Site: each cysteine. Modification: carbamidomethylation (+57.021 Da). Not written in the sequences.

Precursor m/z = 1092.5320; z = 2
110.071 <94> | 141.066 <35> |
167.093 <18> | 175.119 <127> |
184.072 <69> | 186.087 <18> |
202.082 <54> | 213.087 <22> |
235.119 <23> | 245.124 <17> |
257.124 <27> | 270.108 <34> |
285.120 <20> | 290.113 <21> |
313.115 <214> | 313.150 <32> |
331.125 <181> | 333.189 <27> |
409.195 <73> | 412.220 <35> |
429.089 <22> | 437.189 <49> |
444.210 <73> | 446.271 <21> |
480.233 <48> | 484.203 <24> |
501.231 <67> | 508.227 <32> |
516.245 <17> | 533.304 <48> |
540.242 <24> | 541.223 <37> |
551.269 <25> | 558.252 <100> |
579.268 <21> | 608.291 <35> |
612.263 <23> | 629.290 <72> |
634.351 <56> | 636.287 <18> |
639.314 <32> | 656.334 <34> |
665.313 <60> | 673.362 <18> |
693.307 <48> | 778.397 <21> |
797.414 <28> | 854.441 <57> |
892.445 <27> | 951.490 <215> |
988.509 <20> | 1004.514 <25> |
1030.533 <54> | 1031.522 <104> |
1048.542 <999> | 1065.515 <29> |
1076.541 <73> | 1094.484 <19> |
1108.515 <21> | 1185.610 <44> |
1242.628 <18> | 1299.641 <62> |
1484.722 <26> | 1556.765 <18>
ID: [Carbamyl]-GTELGGAAGQGGHPPGYTSLASR
Est. probability: 99%
Formula: C91H142N30O33
Monoisotopic mass: 2183.0356 Da
Precursor error: +6.4 ppm
From protein: EMILIN-1 (EMILIN1, Q9Y6C2)
Protein's organism: Homo sapiens
Observed mass: 2183.049 Da
Order taken from the database: G1-T2, G9-Q10, A21-S22
Fragment matches: 175.12 -> y1, 333.19 -> y3, 446.27 -> y4, 533.30 -> y5, 634.35 -> y6, 797.41 -> y7, 854.44 -> y8, 951.49 -> y9, 1048.54 -> y10, 1185.61 -> y11, 1242.63 -> y12, 1299.64 -> y13, 1484.72 -> y15, 202.08 -> b2, 331.13 -> b3, 444.21 -> b4, 501.23 -> b5, 558.25 -> b6, 629.29 -> b7, 245.12 -> y2-NH3, 1030.53 -> y10-H2O, 1031.52 -> y10-NH3, 184.07 -> b2-H2O, 313.12 -> b3-H2O, 540.24 -> b6-H2O, 186.09 -> internal GQ, 235.12 -> internal HP, 257.12 -> internal AGQ, 516.25 -> internal PPGYT, 110.07 -> H immonium

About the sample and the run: Sample species: Homo sapiens. Proteolytic enzyme: trypsin. Acquired with HCD fragmentation.